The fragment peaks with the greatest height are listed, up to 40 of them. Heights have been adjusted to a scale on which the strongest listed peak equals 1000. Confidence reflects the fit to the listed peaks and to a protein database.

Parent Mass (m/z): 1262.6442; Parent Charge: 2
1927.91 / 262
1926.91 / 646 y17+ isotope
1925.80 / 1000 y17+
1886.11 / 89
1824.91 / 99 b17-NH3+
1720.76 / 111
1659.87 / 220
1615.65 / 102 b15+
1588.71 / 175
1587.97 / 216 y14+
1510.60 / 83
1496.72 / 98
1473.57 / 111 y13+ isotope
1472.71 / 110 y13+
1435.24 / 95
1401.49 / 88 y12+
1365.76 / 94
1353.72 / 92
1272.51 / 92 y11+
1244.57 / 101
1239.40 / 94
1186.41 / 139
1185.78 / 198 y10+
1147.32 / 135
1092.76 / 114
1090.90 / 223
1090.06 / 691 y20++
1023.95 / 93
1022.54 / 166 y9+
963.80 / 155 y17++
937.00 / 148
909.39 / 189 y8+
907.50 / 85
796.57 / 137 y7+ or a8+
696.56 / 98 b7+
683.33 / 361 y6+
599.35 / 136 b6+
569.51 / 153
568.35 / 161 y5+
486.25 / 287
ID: TMIPGVPQIDAESYILIDYNSGK
Confidence: 99%
Mods: none
Monoisotopic mass: 2523.2567 Da
Matched intensity: 62%
Bonds covered: 12 of 22
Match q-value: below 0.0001
Protein's organism: Escherichia coli
Observed mass: 2523.274 Da
Residues whose order the peaks leave open: T1-I3, P4-V6, Q8-I9, Y19-K23

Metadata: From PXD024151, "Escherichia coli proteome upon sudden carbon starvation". Taxon: Escherichia coli. Sample conditions: material: cells. Digestion: trypsin. Fragmentation was carried out by CID, with LTQ Orbitrap Elite as the instrument. Fragment masses are of low resolution, good to about 0.5 m/z.